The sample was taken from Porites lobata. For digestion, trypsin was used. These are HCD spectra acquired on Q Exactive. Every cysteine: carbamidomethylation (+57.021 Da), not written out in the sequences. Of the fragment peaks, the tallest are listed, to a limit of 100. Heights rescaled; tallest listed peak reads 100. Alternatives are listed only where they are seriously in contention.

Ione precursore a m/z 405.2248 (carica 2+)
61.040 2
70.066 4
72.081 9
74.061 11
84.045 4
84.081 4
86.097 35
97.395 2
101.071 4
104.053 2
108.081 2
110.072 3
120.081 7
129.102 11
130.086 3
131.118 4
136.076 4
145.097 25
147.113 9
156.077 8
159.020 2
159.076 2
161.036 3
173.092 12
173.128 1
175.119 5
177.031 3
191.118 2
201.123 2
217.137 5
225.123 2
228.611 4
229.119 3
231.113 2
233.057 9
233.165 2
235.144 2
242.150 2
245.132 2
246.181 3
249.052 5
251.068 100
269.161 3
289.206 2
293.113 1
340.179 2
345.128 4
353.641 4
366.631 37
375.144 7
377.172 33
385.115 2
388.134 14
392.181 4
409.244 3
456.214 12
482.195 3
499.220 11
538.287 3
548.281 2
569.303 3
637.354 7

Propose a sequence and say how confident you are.
1. TAVEYVK | 0.99

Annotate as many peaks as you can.
- y1, 147.113
- y2, 246.181
- y3, 409.244
- y4, 538.287
- y5, 637.354
- b2, 173.092
- y1-H2O, 129.102
- y1-NH3, 130.086
- a1, 74.061
- a2, 145.097
- Imm-V, 72.081
- Imm-E-H2O, 84.045
- Imm-K-NH3, 84.081
- Imm-Y, 136.076

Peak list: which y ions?
y1, y2, y3, y4 and y5.

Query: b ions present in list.
b2.